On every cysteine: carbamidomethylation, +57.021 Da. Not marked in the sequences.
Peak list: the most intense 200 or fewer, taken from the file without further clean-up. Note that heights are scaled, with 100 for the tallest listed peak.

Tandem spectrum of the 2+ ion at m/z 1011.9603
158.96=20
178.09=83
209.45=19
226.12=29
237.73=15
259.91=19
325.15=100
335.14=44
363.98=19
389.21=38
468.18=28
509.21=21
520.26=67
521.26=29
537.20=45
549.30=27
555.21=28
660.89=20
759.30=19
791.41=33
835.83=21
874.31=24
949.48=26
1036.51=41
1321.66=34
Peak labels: y4 = 389.21; y5 = 520.26; y8 = 791.41; y10 = 949.48; y11 = 1036.51; y14 = 1321.66; b3 = 468.18; b4 = 555.21; b6 = 759.30; b2-H2O = 335.14; b4-H2O = 537.20; a1 = 178.09; a2 = 325.15; y5 isotope = 521.26
Potential peptides:
* [Acetyl]-YFDSFGDLSSASAIMGNAK | fairly high, 90%
PTMs: acetylation on the N-terminus; Share of listed intensity explained: 72%; Bond coverage: 9 of 18; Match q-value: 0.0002; Residues whose order the peaks leave open: Y1-D3, D7-L8, S10-A11, S12-I14, G16-K19

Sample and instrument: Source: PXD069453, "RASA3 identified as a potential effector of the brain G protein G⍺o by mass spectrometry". Sample origin: Mus musculus. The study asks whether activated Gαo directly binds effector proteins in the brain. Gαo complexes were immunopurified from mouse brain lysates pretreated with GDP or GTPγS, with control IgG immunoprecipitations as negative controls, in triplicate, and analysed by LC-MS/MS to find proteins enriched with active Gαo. Sample conditions: material: whole brain lysate immunoprecipitate; treatment: anti-Gαo IP, GTPγS; dose: 100 µM nucleotide; extract: gel plug in-gel tryptic digest. Protease used: trypsin. Instrument used: Q Exactive Plus. Fragmentation used: HCD.